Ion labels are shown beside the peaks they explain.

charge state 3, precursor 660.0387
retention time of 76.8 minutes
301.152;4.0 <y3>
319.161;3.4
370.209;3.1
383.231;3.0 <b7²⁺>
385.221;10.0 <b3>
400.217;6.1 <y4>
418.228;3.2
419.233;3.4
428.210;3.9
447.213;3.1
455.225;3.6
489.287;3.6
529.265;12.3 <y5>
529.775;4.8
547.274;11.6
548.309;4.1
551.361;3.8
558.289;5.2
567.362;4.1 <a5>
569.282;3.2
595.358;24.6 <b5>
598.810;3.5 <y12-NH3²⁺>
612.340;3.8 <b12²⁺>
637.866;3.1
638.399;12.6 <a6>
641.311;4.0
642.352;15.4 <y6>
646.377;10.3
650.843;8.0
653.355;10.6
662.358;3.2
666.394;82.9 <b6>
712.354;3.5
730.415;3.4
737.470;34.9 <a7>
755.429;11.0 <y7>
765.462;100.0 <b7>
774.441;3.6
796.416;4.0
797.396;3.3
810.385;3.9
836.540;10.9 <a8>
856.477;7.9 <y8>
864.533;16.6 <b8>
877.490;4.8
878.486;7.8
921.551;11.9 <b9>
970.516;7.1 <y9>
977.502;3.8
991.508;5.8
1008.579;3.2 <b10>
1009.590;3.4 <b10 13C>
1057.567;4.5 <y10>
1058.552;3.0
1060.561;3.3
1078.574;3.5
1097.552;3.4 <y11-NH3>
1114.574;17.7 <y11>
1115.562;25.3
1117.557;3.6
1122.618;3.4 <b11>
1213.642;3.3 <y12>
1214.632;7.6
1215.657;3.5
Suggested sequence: DRLPLAVVGSNTIIEVN(-17.03)GK
Match probability: 70%

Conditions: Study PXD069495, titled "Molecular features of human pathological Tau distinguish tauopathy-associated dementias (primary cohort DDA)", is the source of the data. Species sampled: Homo sapiens. Sample details: material: cerebral cortex; clinical group: chronic traumatic encephalopathy; extract: sarkosyl-insoluble fraction. Proteolysis: trypsin. Instrument | timsTOF Pro.